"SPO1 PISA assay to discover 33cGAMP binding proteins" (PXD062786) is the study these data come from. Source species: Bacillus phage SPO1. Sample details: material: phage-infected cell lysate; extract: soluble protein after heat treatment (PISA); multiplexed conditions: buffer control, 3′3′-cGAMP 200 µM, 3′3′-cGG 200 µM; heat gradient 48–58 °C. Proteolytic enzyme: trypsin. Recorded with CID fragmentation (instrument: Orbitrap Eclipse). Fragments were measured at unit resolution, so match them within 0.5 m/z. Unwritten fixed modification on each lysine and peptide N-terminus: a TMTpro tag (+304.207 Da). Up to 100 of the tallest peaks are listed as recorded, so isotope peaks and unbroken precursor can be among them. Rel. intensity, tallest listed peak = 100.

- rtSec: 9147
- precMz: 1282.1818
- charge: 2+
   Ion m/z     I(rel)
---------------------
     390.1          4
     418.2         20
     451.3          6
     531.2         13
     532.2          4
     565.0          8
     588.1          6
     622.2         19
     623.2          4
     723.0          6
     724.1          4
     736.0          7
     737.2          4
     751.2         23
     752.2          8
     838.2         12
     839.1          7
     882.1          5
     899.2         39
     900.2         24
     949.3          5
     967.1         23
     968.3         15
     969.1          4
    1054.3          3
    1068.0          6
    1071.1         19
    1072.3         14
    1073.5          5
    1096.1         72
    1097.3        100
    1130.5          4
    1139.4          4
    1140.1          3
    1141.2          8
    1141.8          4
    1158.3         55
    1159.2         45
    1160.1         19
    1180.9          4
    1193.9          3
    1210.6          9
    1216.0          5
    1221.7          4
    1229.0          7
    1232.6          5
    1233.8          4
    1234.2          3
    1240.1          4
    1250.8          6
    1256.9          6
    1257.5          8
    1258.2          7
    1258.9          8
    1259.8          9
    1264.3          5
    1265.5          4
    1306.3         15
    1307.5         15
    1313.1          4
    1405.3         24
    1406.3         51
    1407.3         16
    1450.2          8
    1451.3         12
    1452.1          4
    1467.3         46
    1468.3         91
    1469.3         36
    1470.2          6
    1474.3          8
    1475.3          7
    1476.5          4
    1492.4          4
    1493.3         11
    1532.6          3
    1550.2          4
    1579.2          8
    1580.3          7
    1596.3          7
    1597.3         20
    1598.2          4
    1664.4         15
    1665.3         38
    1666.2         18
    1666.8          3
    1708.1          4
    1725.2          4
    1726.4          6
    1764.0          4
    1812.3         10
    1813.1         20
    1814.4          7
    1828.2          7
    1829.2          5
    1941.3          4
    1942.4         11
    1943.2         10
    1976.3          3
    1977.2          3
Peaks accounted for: 565.0: y2 +NK | 622.2: y3 +G | 736.0: y4 +N | 899.2: y5 +Y | 1071.1: y7 +GD | 1158.3: y8 +S | 1257.5: y9 +V | 1467.3: y11 +PL | 418.2: b1 +I | 531.2: b2 +L | 588.1: b3 +G | 751.2: b4 +Y | 838.2: b5 +S | 967.1: b6 +E | 1096.1: b7 +E | 1306.3: b9 +PL | 1405.3: b10 +V | 1492.4: b11 +S | 1664.4: b13 +GD | 882.1: y5-NH3 | 1054.3: y7-NH3 | 1141.2: y8-NH3 | 949.3: b6-H2O | 390.1: a1 | 532.2: b2 isotope | 623.2: y3 isotope | 752.2: b4 isotope | 839.1: b5 isotope | 900.2: y5 isotope | 968.3: b6 isotope | 1159.2: y8 isotope
Peptide: ILGYSEEPLVSGDYNGNK
Confidence: confident, 99%
Competing matches: nothing close
Modifications: only the fixed ones | Calculated mass: 2562.3463 Da | Mass error: +1.1 ppm | Cleavages seen: 14 of 17 | Residues whose order the peaks leave open: P8-L9, G12-D13, N17-K18